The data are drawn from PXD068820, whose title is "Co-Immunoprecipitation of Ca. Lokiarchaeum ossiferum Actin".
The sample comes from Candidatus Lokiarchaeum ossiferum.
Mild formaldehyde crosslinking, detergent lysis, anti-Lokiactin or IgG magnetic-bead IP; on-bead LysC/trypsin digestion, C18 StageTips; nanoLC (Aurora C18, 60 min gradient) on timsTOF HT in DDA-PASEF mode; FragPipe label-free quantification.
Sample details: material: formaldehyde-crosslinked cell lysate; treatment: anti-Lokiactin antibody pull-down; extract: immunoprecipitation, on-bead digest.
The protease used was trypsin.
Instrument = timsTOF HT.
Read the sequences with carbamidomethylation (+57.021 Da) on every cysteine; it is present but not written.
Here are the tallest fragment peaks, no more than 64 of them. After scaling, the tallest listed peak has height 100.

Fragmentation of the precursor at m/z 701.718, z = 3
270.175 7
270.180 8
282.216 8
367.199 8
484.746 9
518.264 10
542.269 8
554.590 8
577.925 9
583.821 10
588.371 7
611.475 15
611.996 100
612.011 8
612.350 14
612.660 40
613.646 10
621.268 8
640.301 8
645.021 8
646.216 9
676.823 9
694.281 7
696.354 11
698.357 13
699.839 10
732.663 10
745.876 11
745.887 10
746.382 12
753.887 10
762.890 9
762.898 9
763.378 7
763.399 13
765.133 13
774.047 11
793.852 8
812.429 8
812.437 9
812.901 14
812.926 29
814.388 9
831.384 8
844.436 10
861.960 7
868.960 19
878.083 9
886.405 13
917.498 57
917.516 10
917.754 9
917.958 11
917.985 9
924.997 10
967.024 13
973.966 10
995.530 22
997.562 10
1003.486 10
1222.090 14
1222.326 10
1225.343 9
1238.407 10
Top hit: LGVPLVEVITDHRDVDTPK
Conf.: good
Chemical formula: C93H155N25O30
Calculated monoisotopic mass: 2102.1372 Da
Matched intensity: 32%
Backbone bonds with an ion: 7 of 18
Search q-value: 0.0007
From protein: Glutamyl-tRNA(Gln) amidotransferase subunit E (gatE, A0ABY6HRA0)
Organism: Candidatus Lokiarchaeum
Precursor neutral mass: 2102.132 Da
Order not fixed by the main ion series: V8-K19
Fragment matches:
270.175 7 unassigned
270.180 8 b3
282.216 8 unassigned
367.199 8 unassigned
484.746 9 unassigned
518.264 10 unassigned
542.269 8 unassigned
554.590 8 unassigned
577.925 9 unassigned
583.821 10 unassigned
588.371 7 unassigned
611.475 15 unassigned
611.996 100 y16^3+
612.011 8 unassigned
612.350 14 unassigned
612.660 40 unassigned
613.646 10 unassigned
621.268 8 unassigned
640.301 8 unassigned
645.021 8 y17^3+
646.216 9 unassigned
676.823 9 unassigned
694.281 7 unassigned
696.354 11 unassigned
698.357 13 y12^2+
699.839 10 unassigned
732.663 10 unassigned
745.876 11 unassigned
745.887 10 unassigned
746.382 12 unassigned
753.887 10 y13-18^2+
762.890 9 y13^2+
762.898 9 unassigned
763.378 7 unassigned
763.399 13 unassigned
765.133 13 unassigned
774.047 11 unassigned
793.852 8 unassigned
812.429 8 y14^2+
812.437 9 unassigned
812.901 14 unassigned
812.926 29 unassigned
814.388 9 unassigned
831.384 8 unassigned
844.436 10 unassigned
861.960 7 unassigned
868.960 19 y15^2+
878.083 9 unassigned
886.405 13 unassigned
917.498 57 y16^2+
917.516 10 unassigned
917.754 9 unassigned
917.958 11 unassigned
917.985 9 unassigned
924.997 10 unassigned
967.024 13 y17^2+
973.966 10 unassigned
995.530 22 y18^2+
997.562 10 unassigned
1003.486 10 unassigned
1222.090 14 unassigned
1222.326 10 unassigned
1225.343 9 unassigned
1238.407 10 unassigned